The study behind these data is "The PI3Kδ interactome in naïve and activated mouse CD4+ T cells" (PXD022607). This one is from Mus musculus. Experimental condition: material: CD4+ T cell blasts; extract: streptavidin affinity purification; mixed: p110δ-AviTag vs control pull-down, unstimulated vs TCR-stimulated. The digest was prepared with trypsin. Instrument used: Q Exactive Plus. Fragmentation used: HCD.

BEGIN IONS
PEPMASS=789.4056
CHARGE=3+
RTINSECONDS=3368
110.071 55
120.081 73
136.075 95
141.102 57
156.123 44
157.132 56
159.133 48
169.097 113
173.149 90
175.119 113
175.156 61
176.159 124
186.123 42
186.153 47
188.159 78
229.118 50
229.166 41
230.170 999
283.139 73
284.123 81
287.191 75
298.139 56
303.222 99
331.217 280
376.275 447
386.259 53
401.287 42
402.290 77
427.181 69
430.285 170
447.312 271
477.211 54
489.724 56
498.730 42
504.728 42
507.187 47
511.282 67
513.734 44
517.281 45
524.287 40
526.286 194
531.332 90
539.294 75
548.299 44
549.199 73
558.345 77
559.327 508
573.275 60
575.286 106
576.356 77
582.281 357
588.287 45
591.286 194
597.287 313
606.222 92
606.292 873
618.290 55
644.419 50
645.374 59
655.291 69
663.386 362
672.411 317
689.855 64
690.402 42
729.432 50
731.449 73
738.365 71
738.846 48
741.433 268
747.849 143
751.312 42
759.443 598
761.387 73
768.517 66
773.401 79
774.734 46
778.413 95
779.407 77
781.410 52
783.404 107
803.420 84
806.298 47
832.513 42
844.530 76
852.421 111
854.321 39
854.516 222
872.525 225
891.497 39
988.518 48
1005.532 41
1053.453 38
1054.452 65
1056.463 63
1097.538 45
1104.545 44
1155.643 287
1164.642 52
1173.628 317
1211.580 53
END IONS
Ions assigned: -
Candidate: no peptide assigned
Observed mass: 2365.195 Da